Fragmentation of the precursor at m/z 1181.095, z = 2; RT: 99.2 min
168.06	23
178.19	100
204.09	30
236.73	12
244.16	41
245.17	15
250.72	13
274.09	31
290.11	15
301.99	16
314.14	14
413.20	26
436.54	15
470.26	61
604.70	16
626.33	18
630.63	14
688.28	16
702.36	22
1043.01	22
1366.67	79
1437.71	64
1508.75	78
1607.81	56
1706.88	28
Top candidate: QNPTDVVVAAGEPAILEC[Carbamidomethyl]QPPR
How sure: about even
Peak identities:
168.06	23 [unassigned]
178.19	100 [unassigned]
204.09	30 [unassigned]
236.73	12 [unassigned]
244.16	41 [unassigned]
245.17	15 [unassigned]
250.72	13 [unassigned]
274.09	31 [unassigned]
290.11	15 [unassigned]
301.99	16 [unassigned]
314.14	14 [unassigned]
413.20	26 [int PTDV]
436.54	15 [unassigned]
470.26	61 [unassigned]
604.70	16 [unassigned]
626.33	18 [unassigned]
630.63	14 [unassigned]
688.28	16 [unassigned]
702.36	22 [unassigned]
1043.01	22 [unassigned]
1366.67	79 [y12]
1437.71	64 [y13]
1508.75	78 [y14]
1607.81	56 [y15]
1706.88	28 [y16]

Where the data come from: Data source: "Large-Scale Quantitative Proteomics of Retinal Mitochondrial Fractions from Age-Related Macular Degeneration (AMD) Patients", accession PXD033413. Sample origin: Homo sapiens. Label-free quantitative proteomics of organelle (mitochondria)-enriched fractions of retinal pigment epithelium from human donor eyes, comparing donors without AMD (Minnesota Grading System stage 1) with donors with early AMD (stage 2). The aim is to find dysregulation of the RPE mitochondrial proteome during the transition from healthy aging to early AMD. Proteins were digested with trypsin. Analysis was carried out on Orbitrap Fusion Lumos.